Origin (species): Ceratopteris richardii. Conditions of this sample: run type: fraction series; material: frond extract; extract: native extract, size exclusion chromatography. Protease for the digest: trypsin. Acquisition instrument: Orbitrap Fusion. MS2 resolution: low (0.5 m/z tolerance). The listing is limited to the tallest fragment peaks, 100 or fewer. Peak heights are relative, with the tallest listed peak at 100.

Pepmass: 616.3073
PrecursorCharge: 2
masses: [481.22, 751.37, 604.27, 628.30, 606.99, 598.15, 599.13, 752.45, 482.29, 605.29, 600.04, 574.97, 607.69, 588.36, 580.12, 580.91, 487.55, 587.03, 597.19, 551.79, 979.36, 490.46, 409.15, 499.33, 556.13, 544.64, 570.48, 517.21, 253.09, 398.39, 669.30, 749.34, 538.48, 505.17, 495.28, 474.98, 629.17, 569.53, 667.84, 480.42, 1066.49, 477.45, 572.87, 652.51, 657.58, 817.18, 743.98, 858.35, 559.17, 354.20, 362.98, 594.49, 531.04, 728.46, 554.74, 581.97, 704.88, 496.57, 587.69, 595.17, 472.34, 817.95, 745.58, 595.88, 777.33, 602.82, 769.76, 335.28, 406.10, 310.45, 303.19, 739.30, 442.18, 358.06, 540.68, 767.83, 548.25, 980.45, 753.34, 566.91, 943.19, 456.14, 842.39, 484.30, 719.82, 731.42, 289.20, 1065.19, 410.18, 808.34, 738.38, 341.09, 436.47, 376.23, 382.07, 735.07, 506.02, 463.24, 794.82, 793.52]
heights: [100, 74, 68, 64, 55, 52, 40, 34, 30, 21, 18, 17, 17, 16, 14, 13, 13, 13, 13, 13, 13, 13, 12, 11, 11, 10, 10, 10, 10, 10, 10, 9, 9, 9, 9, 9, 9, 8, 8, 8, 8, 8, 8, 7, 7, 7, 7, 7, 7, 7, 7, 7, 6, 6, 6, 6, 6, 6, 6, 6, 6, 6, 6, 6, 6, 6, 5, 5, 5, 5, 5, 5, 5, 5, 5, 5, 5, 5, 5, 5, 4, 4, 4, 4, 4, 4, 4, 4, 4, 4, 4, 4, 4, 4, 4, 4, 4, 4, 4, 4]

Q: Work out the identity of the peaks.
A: 481.22 = y4 | 751.37 = b6 | 604.27 = b5 | 628.30 = y5 | 606.99 = prec-H2O++ | 752.45 = b6 iso1 | 482.29 = y4 iso1 | 605.29 = b5 iso1 | 979.36 = b8 | 253.09 = y2 | 505.17 = b4 | 629.17 = y5 iso1 | 1066.49 = b9 | 980.45 = b8 iso1 | 376.23 = b3 | 506.02 = b4 iso1 | 463.24 = y4-H2O

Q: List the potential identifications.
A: VLYEVFPMSF, confident, 99%

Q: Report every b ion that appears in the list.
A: b3, b4, b5, b6, b8 and b9.

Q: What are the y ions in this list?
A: y2, y4 and y5.

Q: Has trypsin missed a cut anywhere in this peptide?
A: Count: 0.

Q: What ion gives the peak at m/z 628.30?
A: The peak at m/z 628.30 belongs to y5, i.e. the last 5 residues (FPMSF), charge 1+.